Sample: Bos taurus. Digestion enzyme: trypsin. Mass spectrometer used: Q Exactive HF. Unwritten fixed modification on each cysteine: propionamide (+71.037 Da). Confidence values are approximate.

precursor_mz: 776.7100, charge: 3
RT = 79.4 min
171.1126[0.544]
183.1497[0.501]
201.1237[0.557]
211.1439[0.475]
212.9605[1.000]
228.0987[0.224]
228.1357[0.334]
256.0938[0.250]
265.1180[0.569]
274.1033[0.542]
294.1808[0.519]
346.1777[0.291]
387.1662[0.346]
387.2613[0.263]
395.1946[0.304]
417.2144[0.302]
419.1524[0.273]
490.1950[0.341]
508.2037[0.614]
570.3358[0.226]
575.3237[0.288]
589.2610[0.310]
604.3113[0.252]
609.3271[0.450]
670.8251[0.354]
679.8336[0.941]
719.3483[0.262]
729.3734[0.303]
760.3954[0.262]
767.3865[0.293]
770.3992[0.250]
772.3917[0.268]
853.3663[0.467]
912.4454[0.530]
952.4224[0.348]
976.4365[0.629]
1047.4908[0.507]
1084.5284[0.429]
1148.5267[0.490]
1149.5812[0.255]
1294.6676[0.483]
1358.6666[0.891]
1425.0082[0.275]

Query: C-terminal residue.
Lysine, i.e. K.

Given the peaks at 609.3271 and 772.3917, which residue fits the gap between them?
A difference of 163.0646 is observed; it matches tyrosine (Y), residue mass 163.0633.

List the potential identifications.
{"DGTYAVTYVPLTAGM(+15.99)YTLTM(+15.99)K": "very high"}

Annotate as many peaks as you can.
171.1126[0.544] [int(AV)]
183.1497[0.501] [int(PL-28)]
201.1237[0.557] [int(VT)]
211.1439[0.475] [int(PL)]
212.9605[1.000] [n/a]
228.0987[0.224] [n/a]
228.1357[0.334] [n/a]
256.0938[0.250] [b3-18]
265.1180[0.569] [int(TY)]
274.1033[0.542] [b3]
294.1808[0.519] [n/a]
346.1777[0.291] [n/a]
387.1662[0.346] [n/a]
387.2613[0.263] [n/a]
395.1946[0.304] [y3]
417.2144[0.302] [n/a]
419.1524[0.273] [b4-18]
490.1950[0.341] [b5-18]
508.2037[0.614] [b5]
570.3358[0.226] [n/a]
575.3237[0.288] [n/a]
589.2610[0.310] [b6-18]
604.3113[0.252] [n/a]
609.3271[0.450] [y5]
670.8251[0.354] [y12-18(2+)]
679.8336[0.941] [y12(2+)]
719.3483[0.262] [n/a]
729.3734[0.303] [y13(2+)]
760.3954[0.262] [n/a]
767.3865[0.293] [n/a]
770.3992[0.250] [n/a]
772.3917[0.268] [y6]
853.3663[0.467] [b8-18]
912.4454[0.530] [y8-64]
952.4224[0.348] [n/a]
976.4365[0.629] [y8]
1047.4908[0.507] [y9]
1084.5284[0.429] [y10-64]
1148.5267[0.490] [y10]
1149.5812[0.255] [n/a]
1294.6676[0.483] [y12-64]
1358.6666[0.891] [y12]
1425.0082[0.275] [n/a]

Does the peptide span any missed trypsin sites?
No missed cleavages.

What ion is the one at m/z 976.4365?
That's y8 at m/z 976.4365, in other words the last 8 residues (GMYTLTMK), charge 1+.